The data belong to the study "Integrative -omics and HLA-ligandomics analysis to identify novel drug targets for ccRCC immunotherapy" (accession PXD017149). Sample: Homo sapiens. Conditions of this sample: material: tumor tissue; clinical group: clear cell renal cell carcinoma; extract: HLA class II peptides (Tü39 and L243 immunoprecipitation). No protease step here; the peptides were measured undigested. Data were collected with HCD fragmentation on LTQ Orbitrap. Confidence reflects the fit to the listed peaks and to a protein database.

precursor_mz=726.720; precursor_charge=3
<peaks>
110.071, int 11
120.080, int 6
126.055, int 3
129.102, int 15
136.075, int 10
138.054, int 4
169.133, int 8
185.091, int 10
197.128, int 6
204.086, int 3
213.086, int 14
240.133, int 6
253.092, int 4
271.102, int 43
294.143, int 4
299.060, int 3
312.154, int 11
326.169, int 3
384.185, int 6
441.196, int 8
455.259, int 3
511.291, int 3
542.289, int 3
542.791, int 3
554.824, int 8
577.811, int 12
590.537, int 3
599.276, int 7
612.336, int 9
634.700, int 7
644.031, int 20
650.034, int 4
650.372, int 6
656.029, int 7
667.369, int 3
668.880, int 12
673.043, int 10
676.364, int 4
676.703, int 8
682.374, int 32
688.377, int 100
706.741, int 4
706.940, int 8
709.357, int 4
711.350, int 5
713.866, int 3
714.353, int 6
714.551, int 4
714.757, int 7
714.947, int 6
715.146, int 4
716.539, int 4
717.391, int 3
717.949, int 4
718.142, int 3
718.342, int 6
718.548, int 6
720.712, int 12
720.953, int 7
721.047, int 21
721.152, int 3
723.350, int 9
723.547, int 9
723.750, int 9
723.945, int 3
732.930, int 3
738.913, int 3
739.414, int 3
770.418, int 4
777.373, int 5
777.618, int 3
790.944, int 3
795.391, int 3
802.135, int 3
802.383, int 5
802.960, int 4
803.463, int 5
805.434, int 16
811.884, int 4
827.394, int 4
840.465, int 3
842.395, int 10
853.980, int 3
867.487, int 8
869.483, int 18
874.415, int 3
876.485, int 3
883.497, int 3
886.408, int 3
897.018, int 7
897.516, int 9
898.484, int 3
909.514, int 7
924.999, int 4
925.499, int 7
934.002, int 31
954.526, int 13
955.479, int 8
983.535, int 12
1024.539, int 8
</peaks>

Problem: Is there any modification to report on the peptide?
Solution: No modifications to list.

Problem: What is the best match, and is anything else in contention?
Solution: DPVEKALRDAKLDKSQIHD [99%]

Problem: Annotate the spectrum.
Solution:
110.07,immonium H
169.13,internal-PV-CO
185.09,a2
197.13,internal-PV
213.09,b2
253.09,y2-H2O
271.10,y2
294.14,b3-H2O
312.15,b3
326.17,internal-PVE
384.19,y3
441.20,b4
455.26,b8 2+
542.29,y9 2+
542.79,y9 2+ isotope
577.81,y10 2+
599.28,y5
612.34,b11 2+
656.03,y17 3+
668.88,b12 2+
688.38,y18 3+
709.36,y6-H2O
717.39,b13-H2O 2+
720.71,precursor-H2O 3+
721.05,precursor-NH3 3+
805.43,y14 2+
842.40,y7
869.48,y15 2+
909.51,b8
925.00,y16-H2O 2+
925.50,y16-H2O 2+ isotope
934.00,y16 2+
954.53,b17 2+
955.48,y8
983.54,y17 2+
1024.54,b9